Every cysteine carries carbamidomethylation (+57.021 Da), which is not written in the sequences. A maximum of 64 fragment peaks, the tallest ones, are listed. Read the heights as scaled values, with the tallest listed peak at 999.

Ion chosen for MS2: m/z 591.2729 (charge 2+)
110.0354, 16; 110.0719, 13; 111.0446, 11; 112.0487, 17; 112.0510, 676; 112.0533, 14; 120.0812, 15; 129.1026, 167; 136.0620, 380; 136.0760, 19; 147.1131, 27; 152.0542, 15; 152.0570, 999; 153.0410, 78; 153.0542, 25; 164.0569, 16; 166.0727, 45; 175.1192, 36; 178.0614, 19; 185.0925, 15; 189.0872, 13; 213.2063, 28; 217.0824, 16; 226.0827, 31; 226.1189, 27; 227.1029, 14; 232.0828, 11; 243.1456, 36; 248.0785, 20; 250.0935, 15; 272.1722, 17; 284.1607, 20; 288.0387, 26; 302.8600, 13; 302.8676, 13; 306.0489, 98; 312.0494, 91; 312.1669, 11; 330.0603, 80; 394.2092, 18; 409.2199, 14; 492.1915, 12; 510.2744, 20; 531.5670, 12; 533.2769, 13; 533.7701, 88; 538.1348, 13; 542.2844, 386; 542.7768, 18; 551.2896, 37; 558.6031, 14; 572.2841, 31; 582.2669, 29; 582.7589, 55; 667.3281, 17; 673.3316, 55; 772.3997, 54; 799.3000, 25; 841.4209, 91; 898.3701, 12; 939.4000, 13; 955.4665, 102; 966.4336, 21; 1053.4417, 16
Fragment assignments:
175.1192: y1 +R
409.2199: y3 +SF
572.2841: y4 +Y
673.3316: y5 +T
772.3997: y6 +V
939.4000: y7 +S(ph)
1053.4417: y8 +N
243.1456: b2 +KN
841.4209: y7-H3PO4
955.4665: y8-H3PO4
226.1189: b2-NH3
312.1669: b3-H3PO4
492.1915: b4-NH3
542.2844: prec-H3PO4++
582.2669: prec-H2O++
582.7589: prec-NH3++
120.0812: immonium F
136.0760: immonium Y
ID: KNS(ph)VTYSFR
Assignment confidence: almost certain, 99%
Also possible: none close
Monoisotopic mass: 1180.5278 Da; Bond coverage: 7 of 8; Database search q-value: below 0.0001; Taxon: Homo sapiens; Precursor neutral mass: 1180.531 Da

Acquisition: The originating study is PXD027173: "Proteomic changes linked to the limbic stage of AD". Source organism: Homo sapiens. The sample: material: brain tissue, entorhinal cortex; clinical group: Alzheimer's disease (Braak stage III-IV); extract: Fe(III)-IMAC phosphopeptide enrichment. Cleaved with trypsin. Acquired on Q Exactive HF with HCD.